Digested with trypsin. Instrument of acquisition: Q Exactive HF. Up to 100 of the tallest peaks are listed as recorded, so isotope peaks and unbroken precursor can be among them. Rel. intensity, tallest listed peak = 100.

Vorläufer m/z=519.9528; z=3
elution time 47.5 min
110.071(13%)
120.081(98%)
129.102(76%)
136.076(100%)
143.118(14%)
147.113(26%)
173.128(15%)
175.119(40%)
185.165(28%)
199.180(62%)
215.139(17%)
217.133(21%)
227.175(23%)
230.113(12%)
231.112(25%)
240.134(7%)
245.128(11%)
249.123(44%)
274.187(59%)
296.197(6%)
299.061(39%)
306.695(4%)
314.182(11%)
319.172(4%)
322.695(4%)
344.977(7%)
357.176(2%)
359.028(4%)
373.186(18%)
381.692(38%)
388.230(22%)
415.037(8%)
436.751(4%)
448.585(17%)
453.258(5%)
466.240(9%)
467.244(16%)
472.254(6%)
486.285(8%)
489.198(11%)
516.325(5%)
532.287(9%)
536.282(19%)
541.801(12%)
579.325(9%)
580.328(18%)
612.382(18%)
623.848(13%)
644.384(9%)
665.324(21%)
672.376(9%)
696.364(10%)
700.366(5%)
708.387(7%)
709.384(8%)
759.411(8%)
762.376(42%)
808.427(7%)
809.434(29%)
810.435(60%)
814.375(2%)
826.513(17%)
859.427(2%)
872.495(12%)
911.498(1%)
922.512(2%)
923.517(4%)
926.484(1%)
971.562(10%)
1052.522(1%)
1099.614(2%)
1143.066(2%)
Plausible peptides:
1) VDPFQVLDQKGVGR	99%
PTMs: none; Backbone bonds with an ion: 10 of 13
What each peak is: 120.081 [F immonium]; 175.119 [y1]; 388.230 [y4]; 373.186 [PFQ internal]; 448.585 [y12(3+)]; 623.848 [y11(2+)]; 541.801 [y10-17(2+)]; 872.495 [y8]; 314.182 [y3-17]; 971.562 [y9]; 672.376 [y12(2+)]; 644.384 [y6]; 486.285 [y9(2+)]; 759.411 [y7]; 472.254 [PFQV internal]; 516.325 [y5]; 700.366 [PFQVLD internal]; 436.751 [y8(2+)]; 322.695 [y6(2+)]; 357.176 [LDQ internal]; 1099.614 [y10]